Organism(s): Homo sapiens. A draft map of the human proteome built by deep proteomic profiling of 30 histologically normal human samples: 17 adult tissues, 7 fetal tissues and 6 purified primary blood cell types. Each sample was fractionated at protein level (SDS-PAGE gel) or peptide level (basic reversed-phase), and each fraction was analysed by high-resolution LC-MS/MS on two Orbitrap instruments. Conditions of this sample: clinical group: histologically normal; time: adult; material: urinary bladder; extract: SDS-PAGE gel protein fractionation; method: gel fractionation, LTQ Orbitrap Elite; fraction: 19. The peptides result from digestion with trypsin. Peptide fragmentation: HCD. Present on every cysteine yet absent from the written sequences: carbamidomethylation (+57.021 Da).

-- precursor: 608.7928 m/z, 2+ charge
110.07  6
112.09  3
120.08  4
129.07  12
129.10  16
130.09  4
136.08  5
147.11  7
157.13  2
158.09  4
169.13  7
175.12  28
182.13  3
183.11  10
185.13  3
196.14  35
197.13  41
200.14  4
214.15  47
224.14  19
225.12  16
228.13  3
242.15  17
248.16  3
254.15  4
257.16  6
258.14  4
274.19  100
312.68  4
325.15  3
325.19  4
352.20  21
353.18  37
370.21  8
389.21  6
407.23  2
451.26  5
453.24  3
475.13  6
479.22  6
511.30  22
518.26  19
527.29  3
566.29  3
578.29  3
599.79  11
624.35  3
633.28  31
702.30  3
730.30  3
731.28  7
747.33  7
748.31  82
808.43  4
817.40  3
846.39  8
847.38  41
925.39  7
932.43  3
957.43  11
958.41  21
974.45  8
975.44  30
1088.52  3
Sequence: QIQVN[+0.9840]DEDVR (high)
Mods: deamidation on N5 | Explained intensity: 71% | Bonds covered: 9 of 9 | Residues whose order the peaks leave open: none
Fragment matches: 112.09 imm R-NH3; 158.09 y_1-NH3; 175.12 y_1; 200.14 QV-CO internal; 214.15 a_2; 224.14 b_2-H2O; 225.12 b_2-NH3; 228.13 QV internal; 242.15 b_2; 257.16 y_2-NH3; 274.19 y_2; 352.20 b_3-H2O; 353.18 b_3-NH3; 370.21 b_3; 389.21 y_3; 451.26 b_4-H2O; 475.13 N[+0.9840]DED internal; 479.22 y_8-H2O²⁺; 518.26 y_4; 566.29 b_5-H2O; 599.79 precursor-H2O²⁺; 633.28 y_5; 730.30 y_6-H2O; 731.28 y_6-NH3; 748.31 y_6; 847.38 y_7; 925.39 b_8-H2O; 957.43 y_8-H2O; 958.41 y_8-NH3; 975.44 y_8; 1088.52 y_9